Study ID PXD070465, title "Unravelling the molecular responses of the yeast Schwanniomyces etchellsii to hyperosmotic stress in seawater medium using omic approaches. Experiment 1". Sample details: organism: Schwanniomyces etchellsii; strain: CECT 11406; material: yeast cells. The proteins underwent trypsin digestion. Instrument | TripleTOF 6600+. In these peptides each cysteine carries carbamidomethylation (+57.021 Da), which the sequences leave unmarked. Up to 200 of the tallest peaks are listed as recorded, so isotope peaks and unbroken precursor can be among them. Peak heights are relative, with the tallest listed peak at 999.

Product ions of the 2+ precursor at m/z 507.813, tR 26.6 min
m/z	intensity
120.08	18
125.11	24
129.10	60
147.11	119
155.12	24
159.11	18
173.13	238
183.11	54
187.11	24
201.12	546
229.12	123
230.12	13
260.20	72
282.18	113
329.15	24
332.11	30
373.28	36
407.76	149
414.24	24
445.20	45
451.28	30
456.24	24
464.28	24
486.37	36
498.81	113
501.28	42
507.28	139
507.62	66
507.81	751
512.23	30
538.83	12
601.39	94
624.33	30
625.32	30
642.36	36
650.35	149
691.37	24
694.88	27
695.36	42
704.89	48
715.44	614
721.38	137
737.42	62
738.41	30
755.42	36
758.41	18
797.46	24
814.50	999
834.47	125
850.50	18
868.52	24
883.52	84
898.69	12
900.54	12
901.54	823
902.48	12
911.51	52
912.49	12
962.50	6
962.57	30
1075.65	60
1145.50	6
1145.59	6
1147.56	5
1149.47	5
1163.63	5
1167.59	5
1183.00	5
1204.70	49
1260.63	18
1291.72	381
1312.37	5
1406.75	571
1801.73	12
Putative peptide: LSVNDLLIK
Confidence: very high, 99%
Chemical formula: C46H83N11O14; Theoretical neutral mass: 1013.6121 Da; Intensity explained: 69%
Ions assigned: y1 at 147.11, a2 at 173.13, b2-H2O at 183.11, SV internal at 187.11, b2 at 201.12, DL internal at 229.12, DL internal iso1 at 230.12, y2 at 260.20, b3-H2O at 282.18, VND internal at 329.15, y3 at 373.28, y7++ at 407.76, b4 at 414.24, y4 at 486.37, prec-H2O++ at 498.81, prec++ at 507.81, b5-NH3 at 512.23, y5 at 601.39, b6-H2O at 624.33, b6-NH3 at 625.32, b6 at 642.36, y6 at 715.44, b7-H2O at 737.42, b7-NH3 at 738.41, b7 at 755.42, y7-NH3 at 797.46, y7 at 814.50, b8-H2O at 850.50, b8 at 868.52, y8-H2O at 883.52, y8 at 901.54